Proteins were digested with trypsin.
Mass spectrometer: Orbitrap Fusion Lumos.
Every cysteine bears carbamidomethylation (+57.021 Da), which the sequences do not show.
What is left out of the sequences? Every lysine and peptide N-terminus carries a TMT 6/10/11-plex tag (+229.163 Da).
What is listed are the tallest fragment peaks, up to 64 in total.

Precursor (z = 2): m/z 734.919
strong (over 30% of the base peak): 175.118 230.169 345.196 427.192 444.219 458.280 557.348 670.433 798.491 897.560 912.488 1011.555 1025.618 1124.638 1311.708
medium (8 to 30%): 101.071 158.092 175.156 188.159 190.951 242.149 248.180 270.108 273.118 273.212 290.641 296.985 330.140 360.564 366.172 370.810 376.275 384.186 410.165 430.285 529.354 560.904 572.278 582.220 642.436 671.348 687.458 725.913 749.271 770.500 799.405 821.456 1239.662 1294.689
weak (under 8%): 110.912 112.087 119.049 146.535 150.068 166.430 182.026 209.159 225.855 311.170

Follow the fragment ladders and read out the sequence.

Converting the precursor at m/z 734.919 (2+) to neutral mass gives 1467.823 Da.

Take water plus a proton (19.018) as the start and read the y series from the C-terminus:
y1 175.118: +156.100 = R
y? 444.219: +269.101 = residues left unassigned
y? 572.278: +128.059 = Q
y? 671.348: +99.070 = V
y? 799.405: +128.057 = Q
y? 912.488: +113.083 = L/I
y? 1011.555: +99.067 = V
y? 1124.638: +113.083 = L/I
MH+ minus the last y ion: 344.19 = D with the terminal +229.16

b fragments, read from the N-terminus, starting with one proton (1.007):
b1 345.196: +344.189 = D with the terminal +229.16
b2 458.280: +113.084 = L/I
b3 557.348: +99.068 = V
b4 670.433: +113.085 = L/I
b5 798.491: +128.058 = Q
b6 897.560: +99.069 = V
b7 1025.618: +128.058 = Q

The steps fix DLVLQVQ[269.101]R, where a mass stands for residues that they leave open. Mass does not tell L from I, so L stands for either.

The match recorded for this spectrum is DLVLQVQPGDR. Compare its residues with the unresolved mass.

269.101 = PGD (calculated 269.101)
Total: 1467.825 Da calculated, 1467.823 Da from the precursor.

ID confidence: almost certain, 99%
Fragment assignments:
557.348,b3
345.196,b1
175.118,y1
1124.638,y10
458.280,b2
230.169,tag ion
798.491,b5
427.192,y4-NH3
670.433,b4
912.488,y8
444.219,y4
1011.555,y9
897.560,b6
1025.618,b7
430.285,a2
799.405,y7
529.354,a3
671.348,y6
572.278,y5
270.108,internal PGD
242.149,internal LQ
725.913,precursor-H2O++
273.118,y2-NH3
101.071,imm(Q)
642.436,a4
158.092,y1-NH3
770.500,a5
330.140,y3-NH3
112.087,imm(R-NH3)